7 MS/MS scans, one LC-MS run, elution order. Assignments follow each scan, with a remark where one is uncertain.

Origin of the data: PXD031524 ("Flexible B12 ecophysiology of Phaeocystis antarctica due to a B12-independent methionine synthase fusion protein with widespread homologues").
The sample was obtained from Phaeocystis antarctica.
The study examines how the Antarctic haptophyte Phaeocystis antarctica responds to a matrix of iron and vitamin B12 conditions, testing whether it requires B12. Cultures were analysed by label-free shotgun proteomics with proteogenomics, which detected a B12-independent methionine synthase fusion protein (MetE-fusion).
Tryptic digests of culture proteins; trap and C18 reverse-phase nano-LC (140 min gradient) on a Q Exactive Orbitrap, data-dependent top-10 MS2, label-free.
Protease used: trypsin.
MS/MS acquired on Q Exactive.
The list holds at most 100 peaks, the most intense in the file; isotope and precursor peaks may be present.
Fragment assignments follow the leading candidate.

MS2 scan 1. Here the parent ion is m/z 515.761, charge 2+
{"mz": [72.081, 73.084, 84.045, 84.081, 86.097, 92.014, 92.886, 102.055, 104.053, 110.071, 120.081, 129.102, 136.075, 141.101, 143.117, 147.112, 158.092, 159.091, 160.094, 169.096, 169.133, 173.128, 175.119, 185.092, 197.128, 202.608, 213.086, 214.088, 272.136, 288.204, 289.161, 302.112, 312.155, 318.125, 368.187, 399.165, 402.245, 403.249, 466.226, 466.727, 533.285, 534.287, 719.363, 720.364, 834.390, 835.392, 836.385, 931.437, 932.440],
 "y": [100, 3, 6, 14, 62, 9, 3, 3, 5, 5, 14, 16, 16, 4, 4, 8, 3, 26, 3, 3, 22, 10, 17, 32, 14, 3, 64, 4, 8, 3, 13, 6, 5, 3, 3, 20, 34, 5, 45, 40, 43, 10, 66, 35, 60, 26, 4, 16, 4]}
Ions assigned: nothing assigned
Best hit: none found

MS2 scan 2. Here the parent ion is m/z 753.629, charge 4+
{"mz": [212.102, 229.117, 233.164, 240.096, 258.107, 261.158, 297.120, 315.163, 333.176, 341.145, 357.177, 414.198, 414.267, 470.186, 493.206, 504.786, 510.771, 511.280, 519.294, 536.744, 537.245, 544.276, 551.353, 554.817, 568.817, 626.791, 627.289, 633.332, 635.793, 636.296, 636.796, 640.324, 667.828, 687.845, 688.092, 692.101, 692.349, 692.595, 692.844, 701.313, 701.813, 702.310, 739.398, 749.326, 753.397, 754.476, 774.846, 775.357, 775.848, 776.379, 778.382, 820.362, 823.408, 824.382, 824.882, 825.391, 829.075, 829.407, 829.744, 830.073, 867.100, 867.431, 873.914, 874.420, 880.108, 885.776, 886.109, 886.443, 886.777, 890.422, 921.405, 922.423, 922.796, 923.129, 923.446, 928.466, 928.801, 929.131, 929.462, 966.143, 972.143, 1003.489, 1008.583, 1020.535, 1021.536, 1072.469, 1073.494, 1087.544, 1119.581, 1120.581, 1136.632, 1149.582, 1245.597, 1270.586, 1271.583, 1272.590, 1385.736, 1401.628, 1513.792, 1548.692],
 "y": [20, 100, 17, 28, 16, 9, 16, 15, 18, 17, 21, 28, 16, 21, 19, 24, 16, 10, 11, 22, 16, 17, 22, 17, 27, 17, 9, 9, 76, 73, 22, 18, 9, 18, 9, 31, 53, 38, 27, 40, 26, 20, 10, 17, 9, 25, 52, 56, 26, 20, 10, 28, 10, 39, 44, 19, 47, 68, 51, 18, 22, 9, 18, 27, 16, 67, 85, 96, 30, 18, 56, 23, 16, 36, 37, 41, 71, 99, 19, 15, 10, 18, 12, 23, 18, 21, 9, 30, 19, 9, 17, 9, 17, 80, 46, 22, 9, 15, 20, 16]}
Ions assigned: nothing assigned
Best hit: unidentified

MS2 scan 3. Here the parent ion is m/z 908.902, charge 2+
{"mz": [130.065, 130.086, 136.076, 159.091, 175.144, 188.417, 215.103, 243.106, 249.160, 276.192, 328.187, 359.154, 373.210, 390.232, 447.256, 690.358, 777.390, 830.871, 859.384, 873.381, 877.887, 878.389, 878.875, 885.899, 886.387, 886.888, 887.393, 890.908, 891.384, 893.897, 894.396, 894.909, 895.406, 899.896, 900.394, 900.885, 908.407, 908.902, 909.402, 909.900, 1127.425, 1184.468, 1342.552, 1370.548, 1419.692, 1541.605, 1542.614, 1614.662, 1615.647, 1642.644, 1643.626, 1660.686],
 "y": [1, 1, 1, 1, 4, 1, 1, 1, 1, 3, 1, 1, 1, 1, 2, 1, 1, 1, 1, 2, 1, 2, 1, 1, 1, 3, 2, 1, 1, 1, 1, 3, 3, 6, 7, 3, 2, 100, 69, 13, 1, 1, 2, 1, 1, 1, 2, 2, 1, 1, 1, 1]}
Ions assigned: nothing assigned
Best hit: no peptide assigned

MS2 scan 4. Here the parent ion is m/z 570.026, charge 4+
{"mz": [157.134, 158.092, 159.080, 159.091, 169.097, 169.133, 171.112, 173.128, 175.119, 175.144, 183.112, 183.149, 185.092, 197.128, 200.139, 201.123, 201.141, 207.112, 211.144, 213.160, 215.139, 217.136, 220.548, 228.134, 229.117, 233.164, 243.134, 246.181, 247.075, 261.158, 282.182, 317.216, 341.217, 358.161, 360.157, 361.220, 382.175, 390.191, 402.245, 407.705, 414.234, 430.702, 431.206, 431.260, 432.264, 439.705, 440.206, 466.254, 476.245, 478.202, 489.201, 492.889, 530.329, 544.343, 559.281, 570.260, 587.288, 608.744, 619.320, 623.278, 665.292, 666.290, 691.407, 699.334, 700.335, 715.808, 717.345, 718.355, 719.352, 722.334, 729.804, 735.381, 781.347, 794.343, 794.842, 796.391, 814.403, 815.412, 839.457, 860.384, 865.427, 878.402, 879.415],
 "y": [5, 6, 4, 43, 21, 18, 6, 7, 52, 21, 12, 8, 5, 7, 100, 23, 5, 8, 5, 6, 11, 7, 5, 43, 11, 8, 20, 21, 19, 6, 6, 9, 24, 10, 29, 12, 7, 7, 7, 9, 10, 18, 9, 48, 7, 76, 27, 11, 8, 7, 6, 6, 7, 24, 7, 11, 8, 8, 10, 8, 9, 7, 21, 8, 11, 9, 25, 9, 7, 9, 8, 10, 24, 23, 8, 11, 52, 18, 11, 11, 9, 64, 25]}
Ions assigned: nothing assigned
Best hit: no reliable match

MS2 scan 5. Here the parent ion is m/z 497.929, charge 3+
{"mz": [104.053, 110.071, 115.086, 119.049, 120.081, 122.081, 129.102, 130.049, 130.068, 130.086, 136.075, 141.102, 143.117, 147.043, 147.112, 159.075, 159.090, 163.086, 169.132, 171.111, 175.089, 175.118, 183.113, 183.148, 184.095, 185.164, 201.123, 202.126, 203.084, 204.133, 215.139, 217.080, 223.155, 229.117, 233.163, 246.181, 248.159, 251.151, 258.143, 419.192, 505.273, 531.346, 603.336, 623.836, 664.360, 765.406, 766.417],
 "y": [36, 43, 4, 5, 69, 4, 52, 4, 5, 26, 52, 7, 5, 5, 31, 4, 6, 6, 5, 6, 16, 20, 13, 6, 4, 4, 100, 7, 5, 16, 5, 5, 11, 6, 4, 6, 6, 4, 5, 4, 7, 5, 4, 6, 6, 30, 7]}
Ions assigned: nothing assigned
Best hit: not identified

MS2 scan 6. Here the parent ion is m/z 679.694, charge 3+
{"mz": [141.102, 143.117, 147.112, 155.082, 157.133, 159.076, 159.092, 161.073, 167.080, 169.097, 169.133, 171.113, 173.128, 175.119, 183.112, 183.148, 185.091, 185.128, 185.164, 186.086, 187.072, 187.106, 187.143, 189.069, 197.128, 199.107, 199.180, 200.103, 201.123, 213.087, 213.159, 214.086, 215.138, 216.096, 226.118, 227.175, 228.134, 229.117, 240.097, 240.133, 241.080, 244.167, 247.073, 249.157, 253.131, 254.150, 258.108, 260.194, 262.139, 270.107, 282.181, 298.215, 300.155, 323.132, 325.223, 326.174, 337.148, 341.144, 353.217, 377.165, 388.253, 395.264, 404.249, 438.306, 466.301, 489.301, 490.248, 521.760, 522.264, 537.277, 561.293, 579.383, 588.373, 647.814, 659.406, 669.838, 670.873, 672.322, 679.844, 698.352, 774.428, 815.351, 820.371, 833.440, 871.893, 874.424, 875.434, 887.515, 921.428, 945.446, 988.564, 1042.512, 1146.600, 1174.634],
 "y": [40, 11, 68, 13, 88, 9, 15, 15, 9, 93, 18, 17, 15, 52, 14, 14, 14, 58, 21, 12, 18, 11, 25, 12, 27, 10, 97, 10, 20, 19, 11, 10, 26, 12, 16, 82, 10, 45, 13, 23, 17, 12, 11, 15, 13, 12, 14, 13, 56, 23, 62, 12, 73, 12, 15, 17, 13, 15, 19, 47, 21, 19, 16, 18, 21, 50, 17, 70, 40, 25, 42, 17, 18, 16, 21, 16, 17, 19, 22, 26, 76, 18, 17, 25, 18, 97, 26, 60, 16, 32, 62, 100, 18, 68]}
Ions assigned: nothing assigned
Best hit: not identified

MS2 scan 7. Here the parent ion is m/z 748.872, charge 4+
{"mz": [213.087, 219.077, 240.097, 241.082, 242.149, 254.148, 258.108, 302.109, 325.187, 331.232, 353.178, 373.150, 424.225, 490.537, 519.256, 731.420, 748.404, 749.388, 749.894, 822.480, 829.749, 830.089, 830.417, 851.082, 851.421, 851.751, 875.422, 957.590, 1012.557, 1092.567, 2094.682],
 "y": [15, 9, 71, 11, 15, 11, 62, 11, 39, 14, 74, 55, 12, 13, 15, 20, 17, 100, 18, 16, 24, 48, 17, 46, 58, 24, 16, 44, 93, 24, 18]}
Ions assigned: nothing assigned
Best hit: unassigned